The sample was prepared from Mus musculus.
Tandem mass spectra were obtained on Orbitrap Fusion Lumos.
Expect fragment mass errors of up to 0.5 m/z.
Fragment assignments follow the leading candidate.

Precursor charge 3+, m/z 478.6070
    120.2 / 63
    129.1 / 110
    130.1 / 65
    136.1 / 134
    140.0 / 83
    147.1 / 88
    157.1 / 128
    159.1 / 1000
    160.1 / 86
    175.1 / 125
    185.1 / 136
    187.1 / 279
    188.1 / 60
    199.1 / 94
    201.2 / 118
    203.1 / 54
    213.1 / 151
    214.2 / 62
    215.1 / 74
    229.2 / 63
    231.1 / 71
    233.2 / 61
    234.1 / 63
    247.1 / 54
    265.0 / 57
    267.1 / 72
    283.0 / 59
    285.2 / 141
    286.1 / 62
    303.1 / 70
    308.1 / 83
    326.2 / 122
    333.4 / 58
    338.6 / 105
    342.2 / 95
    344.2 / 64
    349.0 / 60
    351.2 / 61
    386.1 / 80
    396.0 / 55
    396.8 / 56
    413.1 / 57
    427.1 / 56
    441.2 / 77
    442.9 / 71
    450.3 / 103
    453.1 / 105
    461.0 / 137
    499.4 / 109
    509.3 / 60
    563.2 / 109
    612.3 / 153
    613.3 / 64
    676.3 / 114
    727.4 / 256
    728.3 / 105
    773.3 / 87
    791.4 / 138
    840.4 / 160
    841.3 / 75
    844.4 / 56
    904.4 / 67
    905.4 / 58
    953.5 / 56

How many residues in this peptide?
Peptide length = 12 residues.

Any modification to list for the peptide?
Yes, it bears oxidation on M10.

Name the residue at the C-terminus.
Arginine, i.e. R.

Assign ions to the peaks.
175.1,y(1)+
303.1,y(2)+
450.3,y(3)+
563.2,y(4)+
676.3,y(5)+
791.4,y(6)+
904.4,y(7)+
453.1,y(7)++
509.3,y(8)++
187.1,b(2)+
157.1,y(1)-H2O+
285.2,y(2)-H2O+
159.1,a(2)+

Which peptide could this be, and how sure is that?
SVETLLDLIM(+15.99)KR [99%]